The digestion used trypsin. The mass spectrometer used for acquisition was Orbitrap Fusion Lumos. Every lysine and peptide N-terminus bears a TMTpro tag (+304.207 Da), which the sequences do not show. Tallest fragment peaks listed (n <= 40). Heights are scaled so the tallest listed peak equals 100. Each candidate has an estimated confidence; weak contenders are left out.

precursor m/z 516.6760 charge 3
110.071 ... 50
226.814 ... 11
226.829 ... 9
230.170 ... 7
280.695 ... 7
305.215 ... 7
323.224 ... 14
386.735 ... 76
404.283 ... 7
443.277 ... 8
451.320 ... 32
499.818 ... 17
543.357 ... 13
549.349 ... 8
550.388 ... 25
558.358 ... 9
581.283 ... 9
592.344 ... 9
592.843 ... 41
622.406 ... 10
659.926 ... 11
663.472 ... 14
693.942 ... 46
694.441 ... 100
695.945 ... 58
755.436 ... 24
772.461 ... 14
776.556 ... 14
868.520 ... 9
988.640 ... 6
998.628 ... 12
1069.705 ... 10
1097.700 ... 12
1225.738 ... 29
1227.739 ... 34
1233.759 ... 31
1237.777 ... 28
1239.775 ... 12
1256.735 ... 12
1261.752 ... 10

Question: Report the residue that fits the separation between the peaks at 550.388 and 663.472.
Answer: The spacing of 113.084 matches leucine or isoleucine (L/I), whose residue mass is 113.084.

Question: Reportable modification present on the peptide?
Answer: No.

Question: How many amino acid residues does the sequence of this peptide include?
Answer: It contains 8 residues.

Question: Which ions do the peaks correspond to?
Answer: y1+ +K (451.320), y2+ +V (550.388), y3+ +L (663.472), y4+ +I (776.556), y6+ +PD (988.640), b1+ +V (404.283), b2++ +R (280.695), b4+ +PD (772.461), b4++ (386.735), b5++ +I (443.277), b6+ +L (998.628), b6++ (499.818), b7+ +V (1097.700), b7++ (549.349), b2-NH3+ (543.357), b4-NH3+ (755.436), b5-NH3+ (868.520), a7+ (1069.705), tag ion (305.215)

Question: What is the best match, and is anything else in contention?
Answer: VRPDILVK - 0.99

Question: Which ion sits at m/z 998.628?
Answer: m/z 998.628: b6+, the first 6 residues (VRPDIL), charge 1+.

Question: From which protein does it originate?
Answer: D-glycero-beta-D-manno-heptose 1-phosphate adenylyltransferase (AZI86_03305, A0A150WPI6), residues 106 to 113 (shared; other genes: 3).

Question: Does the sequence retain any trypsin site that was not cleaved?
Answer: No site was missed.

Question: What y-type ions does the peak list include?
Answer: y1, y2, y3, y4 and y6.